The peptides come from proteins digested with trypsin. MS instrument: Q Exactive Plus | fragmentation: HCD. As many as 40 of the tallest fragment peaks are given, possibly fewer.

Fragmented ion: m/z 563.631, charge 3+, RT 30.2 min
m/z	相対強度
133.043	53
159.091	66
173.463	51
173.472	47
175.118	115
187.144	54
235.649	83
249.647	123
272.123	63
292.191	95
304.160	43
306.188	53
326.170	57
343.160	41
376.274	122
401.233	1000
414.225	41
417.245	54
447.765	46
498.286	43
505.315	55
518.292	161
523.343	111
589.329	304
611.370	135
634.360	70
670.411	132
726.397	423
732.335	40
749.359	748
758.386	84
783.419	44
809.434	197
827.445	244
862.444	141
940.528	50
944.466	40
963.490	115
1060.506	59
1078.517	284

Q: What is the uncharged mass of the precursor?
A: 1687.871 Da, calculated as (m/z − 1.00728) × 3.

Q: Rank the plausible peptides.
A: [TMT6plex]-GNPLDTLC[Carbamidomethyl]ATLER
Match confidence: near certain, 99%

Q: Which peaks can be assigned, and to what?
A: 175.118 y1 | 304.160 y2 | 417.245 y3 | 518.292 y4 | 589.329 y5 | 749.359 y6 | 862.444 y7 | 963.490 y8 | 1078.517 y9 | 401.233 b2 | 498.286 b3 | 611.370 b4 | 726.397 b5 | 827.445 b6 | 940.528 b7 | 732.335 y6-NH3 | 1060.506 y9-H2O | 809.434 b6-H2O | 326.170 int PLD | 133.043 immonium C(cam)

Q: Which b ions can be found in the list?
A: b2, b3, b4, b5, b6 and b7.